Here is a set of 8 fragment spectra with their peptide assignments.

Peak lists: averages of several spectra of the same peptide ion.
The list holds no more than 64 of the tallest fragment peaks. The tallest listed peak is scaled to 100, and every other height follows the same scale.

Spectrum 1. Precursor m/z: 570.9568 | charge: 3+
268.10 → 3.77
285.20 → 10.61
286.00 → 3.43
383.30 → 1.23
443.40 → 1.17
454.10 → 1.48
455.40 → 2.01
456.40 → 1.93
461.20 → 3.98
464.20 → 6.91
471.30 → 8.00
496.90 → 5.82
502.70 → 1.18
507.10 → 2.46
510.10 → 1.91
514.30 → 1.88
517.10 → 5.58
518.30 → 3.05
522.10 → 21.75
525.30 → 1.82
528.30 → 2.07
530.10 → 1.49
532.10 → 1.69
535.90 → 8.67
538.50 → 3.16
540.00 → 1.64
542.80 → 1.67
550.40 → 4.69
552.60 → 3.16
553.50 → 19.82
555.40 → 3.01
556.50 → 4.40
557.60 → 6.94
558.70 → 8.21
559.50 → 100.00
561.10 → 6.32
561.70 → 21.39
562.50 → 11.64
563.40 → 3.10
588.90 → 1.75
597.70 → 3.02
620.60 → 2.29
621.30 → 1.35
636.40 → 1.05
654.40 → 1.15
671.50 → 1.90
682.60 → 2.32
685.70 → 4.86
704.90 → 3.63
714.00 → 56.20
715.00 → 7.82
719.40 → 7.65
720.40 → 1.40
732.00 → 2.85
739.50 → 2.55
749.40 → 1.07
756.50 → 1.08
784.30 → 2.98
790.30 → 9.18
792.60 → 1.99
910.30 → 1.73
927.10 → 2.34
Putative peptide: FHGESLLHASDQTLR
P(correct): 0.99
Alternatives: none in contention
Elemental formula: C74H115N23O24; Cleavages seen: 6 of 14
Ions assigned: y6 719.40; y7 790.30; y8++ 464.20; y13++ 714.00; y14+++ 522.10; b2 285.20; b4 471.30; b7 784.30; b9++ 496.90; y6 isotope 720.40

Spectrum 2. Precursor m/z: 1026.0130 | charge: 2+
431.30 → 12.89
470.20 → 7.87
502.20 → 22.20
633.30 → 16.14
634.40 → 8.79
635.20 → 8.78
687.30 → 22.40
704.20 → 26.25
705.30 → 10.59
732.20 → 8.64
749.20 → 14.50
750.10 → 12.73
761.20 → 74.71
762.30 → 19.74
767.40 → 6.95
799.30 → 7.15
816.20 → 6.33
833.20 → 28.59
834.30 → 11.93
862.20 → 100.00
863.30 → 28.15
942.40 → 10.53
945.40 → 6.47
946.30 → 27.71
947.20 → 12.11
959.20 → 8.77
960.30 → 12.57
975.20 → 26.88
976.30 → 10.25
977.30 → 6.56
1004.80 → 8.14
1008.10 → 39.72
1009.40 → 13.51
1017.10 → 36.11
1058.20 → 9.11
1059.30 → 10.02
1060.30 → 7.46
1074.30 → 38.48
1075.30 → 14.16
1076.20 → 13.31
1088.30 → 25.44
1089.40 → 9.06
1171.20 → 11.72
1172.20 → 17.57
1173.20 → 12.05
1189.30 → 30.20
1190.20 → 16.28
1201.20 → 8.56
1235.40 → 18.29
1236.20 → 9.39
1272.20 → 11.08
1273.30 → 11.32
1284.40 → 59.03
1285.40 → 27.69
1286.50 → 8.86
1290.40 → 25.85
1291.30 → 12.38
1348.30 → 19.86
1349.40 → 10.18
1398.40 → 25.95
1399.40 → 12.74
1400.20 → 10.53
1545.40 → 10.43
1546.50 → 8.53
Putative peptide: C(cam)DLNSILFLLTPAEDMAK
P(correct): 0.90
Alternatives: none in contention
Elemental formula: C90H147N21O29S2; Cleavages seen: 5 of 17
Ions assigned: y7 761.20; y8 862.20; y9 975.20; y10 1088.30; y11 1235.40; b7 816.20; b10 1189.30; b11 1290.40; b7-NH3 799.30; b8-H2O 945.40; b9-H2O 1058.20; b9-NH3 1059.30; b8-NH3 or y17++ 946.30; prec-H2O++ 1017.10; y7 isotope 762.30; y8 isotope 863.30; y9 isotope 976.30; b9-NH3 isotope 1060.30; y10 isotope 1089.40; b10 isotope 1190.20; b11 isotope 1291.30

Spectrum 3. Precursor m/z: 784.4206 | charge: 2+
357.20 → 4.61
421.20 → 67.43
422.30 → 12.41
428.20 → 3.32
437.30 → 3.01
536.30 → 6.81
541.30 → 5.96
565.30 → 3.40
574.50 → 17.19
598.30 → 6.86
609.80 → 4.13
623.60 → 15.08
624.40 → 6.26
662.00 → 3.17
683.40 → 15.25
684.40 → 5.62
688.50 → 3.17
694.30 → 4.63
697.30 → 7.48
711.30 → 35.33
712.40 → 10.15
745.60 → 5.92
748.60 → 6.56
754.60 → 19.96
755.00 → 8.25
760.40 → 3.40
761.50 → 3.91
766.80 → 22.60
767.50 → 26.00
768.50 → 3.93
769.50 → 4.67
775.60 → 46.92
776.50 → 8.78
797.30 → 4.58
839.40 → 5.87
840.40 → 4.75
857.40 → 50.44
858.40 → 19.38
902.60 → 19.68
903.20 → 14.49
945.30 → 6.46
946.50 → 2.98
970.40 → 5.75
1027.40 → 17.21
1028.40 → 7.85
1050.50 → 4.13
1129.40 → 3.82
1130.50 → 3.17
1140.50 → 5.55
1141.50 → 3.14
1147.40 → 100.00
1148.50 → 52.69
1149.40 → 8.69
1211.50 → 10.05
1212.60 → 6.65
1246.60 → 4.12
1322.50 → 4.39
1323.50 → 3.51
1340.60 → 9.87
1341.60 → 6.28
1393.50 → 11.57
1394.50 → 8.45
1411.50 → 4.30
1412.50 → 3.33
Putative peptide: AREALGLPHSDVFR
P(correct): 0.99
Alternatives: none in contention
Elemental formula: C69H110N22O20; Cleavages seen: 12 of 13
Ions assigned: y3 421.20; y4 536.30; y6 760.40; y7 857.40; y8 970.40; y9 1027.40; y10 1140.50; y11 1211.50; y12 1340.60; b3 357.20; b4 428.20; b5 541.30; b6 598.30; b7 711.30; b9 945.30; b11 1147.40; b12 1246.60; b13 1393.50; y7-H2O 839.40; y12-H2O 1322.50; b7-NH3 694.30; b11-H2O 1129.40; a7 683.40; prec-H2O++ 775.60; y3 isotope 422.30; b7 isotope 712.40; y7 isotope 858.40; y9 isotope 1028.40; y10 isotope 1141.50; b11 isotope 1148.50; y11 isotope 1212.60; y12 isotope 1341.60; b13 isotope 1394.50

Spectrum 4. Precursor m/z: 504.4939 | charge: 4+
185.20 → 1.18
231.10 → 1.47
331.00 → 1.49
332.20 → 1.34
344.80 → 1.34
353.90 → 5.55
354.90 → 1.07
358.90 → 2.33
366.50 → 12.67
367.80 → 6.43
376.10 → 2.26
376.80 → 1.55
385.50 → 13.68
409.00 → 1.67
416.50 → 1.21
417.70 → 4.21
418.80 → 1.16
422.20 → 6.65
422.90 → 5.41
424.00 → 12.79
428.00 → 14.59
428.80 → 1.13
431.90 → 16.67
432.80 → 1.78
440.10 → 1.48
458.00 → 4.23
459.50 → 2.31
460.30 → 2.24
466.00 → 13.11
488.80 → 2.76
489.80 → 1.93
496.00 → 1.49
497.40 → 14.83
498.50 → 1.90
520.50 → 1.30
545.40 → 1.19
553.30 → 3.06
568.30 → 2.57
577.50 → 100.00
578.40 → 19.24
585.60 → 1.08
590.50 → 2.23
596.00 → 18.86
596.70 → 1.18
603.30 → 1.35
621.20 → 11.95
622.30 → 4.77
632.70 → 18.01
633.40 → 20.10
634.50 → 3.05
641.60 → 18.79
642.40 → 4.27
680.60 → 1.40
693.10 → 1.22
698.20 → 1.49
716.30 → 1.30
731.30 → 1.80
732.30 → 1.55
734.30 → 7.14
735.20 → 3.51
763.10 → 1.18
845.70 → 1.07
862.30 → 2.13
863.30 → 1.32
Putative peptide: DDKVYLQC(cam)FDADELKR
P(correct): 0.99
Alternatives: none in contention
Elemental formula: C87H135N23O30S; Cleavages seen: 8 of 15
Ions assigned: y6++ 366.50; y7++ 424.00; y8++ 497.40; y9++ 577.50; y9+++ 385.50; y10++ 641.60; y10+++ 428.00; y14+++ 596.00; b4 458.00; b5 621.20; b6 734.30; b6++ 367.80; b7 862.30; b7++ 431.90; y9-H2O++ 568.30; y10-NH3++ or y10-H2O++ 632.70; b5 isotope 622.30; b6 isotope 735.20; b7 isotope 863.30

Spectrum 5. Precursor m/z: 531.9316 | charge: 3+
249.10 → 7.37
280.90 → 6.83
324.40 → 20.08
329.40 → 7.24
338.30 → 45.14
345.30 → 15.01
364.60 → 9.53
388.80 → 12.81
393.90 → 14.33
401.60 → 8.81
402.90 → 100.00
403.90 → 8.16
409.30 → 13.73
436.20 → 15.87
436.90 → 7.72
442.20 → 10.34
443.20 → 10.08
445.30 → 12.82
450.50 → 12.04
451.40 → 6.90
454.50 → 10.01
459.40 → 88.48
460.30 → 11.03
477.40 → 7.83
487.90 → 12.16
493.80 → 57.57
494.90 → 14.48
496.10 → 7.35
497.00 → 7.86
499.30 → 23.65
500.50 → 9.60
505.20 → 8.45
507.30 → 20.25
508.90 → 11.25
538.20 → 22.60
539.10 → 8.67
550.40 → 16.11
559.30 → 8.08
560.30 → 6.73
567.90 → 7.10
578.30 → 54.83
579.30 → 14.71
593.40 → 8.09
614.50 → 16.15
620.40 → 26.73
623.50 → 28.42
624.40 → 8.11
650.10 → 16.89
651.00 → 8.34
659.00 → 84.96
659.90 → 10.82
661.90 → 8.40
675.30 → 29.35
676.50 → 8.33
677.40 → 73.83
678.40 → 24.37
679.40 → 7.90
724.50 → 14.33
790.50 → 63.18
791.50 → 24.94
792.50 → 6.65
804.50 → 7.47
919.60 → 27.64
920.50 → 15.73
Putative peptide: DRHEHELVTQAMK
P(correct): 0.99
Alternatives: none in contention
Elemental formula: C66H108N22O22S; Cleavages seen: 12 of 12
Ions assigned: y4 477.40; y5 578.30; y6 677.40; y7 790.50; y8 919.60; y10++ 593.40; y11++ 661.90; y12+++ 493.80; b3 409.30; b4 538.20; b5 675.30; b5++ 338.30; b6 804.50; b6++ 402.90; b7++ 459.40; b8++ 508.90; b9++ 559.30; b10++ 623.50; b11++ 659.00; b12++ 724.50; b9-H2O++ 550.40; b10-H2O++ 614.50; b4 isotope 539.10; y5 isotope 579.30; y6 isotope 678.40; y7 isotope 791.50; y8 isotope 920.50

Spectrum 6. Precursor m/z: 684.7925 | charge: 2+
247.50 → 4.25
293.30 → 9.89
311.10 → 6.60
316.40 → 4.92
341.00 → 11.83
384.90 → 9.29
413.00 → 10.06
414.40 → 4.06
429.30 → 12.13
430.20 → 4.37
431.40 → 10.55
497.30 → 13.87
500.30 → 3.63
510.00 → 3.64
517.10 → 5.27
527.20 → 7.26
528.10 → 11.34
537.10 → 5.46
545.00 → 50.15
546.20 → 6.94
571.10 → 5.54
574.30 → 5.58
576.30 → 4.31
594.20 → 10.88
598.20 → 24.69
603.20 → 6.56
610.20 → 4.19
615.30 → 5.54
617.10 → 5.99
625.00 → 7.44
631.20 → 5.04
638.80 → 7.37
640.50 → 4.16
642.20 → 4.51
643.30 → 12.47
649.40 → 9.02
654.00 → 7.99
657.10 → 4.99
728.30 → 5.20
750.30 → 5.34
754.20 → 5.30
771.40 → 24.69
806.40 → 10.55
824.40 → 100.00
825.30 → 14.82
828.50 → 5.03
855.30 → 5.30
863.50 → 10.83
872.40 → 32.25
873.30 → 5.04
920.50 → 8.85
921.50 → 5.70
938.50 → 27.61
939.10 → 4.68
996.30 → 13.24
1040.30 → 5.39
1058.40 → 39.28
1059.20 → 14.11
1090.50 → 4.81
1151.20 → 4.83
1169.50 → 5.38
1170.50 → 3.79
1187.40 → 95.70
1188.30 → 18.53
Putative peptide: EMGINPETWEY
P(correct): 0.99
Alternatives: none in contention
Elemental formula: C61H85N13O21S; Cleavages seen: 7 of 10
Ions assigned: y2 311.10; y3 497.30; y4 598.20; y6 824.40; y7 938.50; b4 431.40; b5 545.00; b6 642.20; b7 771.40; b8 872.40; b9 1058.40; b10 1187.40; y6-H2O 806.40; y7-H2O 920.50; y9-H2O 1090.50; b5-H2O 527.20; b5-NH3 528.10; b7-NH3 754.20; b8-NH3 855.30; b10-H2O 1169.50; y6 isotope 825.30; b8 isotope 873.30; b10 isotope 1188.30

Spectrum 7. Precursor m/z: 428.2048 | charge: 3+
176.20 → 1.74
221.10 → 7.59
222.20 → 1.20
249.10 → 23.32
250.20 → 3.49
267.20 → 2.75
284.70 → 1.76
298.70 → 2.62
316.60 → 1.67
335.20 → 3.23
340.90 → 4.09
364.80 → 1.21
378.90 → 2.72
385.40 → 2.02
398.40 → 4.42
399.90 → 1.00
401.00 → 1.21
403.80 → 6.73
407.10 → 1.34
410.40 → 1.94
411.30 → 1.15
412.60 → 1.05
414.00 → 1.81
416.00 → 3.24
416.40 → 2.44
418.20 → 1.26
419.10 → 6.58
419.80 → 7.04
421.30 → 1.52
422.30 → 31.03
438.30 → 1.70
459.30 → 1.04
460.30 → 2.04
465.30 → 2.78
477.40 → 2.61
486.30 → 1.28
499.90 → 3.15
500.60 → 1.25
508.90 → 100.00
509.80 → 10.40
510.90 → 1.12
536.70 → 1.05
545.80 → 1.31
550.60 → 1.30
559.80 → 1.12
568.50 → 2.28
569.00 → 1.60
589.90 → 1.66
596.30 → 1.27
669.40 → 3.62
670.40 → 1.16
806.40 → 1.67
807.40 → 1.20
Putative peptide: EHPLHC(cam)AGSFK
P(correct): 0.99
Alternatives: none in contention
Elemental formula: C56H83N17O16S; Cleavages seen: 3 of 10
Ions assigned: y6 669.40; y6++ 335.20; y7++ 403.80; y9++ 508.90; b2 267.20; b4 477.40; y9-H2O++ 499.90; b2-H2O 249.10; b5-H2O++ 298.70; prec-H2O+++ 422.30; y6 isotope 670.40

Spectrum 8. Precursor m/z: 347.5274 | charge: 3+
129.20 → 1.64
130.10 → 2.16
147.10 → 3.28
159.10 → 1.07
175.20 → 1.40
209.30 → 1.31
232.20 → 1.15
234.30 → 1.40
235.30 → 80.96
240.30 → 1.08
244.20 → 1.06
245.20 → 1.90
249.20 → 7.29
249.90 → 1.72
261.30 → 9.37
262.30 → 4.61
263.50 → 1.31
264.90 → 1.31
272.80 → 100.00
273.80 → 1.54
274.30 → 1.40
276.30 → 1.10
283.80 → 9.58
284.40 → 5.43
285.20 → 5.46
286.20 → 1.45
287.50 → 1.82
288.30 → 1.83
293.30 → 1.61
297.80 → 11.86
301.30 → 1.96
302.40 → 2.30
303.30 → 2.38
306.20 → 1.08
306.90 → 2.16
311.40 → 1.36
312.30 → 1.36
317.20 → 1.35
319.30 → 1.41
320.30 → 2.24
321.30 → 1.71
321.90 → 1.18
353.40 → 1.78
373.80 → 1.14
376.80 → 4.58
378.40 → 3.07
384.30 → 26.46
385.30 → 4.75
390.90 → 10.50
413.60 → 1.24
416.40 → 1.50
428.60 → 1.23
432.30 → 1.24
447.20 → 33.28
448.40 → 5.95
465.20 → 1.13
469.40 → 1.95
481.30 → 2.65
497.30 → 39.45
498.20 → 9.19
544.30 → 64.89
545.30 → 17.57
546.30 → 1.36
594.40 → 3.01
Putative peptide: FHVLPWNK
P(correct): 0.99
Alternatives: none in contention
Elemental formula: C52H73N13O10; Cleavages seen: 6 of 7
Ions assigned: y1 147.10; y2 261.30; y4 544.30; y4++ 272.80; b2 285.20; b3 384.30; b4 497.30; b4++ 249.20; b5 594.40; b5++ 297.80; b6++ 390.90; y1-NH3 130.10; y3 or y7++ 447.20; b3 isotope 385.30; b4 isotope 498.20; y4 isotope 545.30

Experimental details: The sample was sourced from Escherichia coli. Fragmentation was done with CID. Fragments were measured at unit resolution, so match them within 0.5 m/z.